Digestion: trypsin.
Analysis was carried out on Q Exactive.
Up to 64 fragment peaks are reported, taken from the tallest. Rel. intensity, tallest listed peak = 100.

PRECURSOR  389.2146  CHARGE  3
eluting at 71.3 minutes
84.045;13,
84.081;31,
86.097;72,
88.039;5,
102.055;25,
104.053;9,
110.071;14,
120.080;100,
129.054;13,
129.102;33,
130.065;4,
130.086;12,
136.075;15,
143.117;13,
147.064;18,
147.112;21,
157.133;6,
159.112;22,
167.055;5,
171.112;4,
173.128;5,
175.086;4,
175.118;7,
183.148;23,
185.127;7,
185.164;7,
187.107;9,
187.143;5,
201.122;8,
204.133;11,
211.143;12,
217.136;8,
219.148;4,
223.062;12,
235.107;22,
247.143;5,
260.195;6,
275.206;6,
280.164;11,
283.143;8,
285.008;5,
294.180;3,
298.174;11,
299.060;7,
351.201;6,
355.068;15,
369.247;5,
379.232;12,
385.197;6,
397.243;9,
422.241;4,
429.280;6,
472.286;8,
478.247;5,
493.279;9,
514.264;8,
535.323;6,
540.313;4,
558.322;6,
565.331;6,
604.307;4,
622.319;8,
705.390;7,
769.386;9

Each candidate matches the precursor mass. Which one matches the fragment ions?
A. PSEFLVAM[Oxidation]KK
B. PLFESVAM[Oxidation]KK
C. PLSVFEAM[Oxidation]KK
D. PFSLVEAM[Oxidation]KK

Choice C (PLSVFEAM[Oxidation]KK).

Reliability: 0.99
Fragment assignments: imm E-H2O 84.045, imm K-NH3 84.081, imm L/I 86.097, imm E 102.055, imm M 104.053, imm F 120.080, y_1-H2O 129.102, y_1-NH3 130.086, y_1 147.112, int SV-CO 159.112, int LS-CO 173.128, a_2 183.148, int SV 187.107, int LS 201.122, b_2 211.143, y_4++ 247.143, y_2 275.206, b_3-H2O 280.164, b_3 298.174, a_4 369.247, b_4-H2O 379.232, y_6++ 385.197, b_4 397.243, y_3 422.241, y_4-CH4SO 429.280, y_8++ 478.247, y_4 493.279, y_5-CH4SO 558.322, y_5-H2O 604.307, y_5 622.319, y_6-CH4SO 705.390, y_6 769.386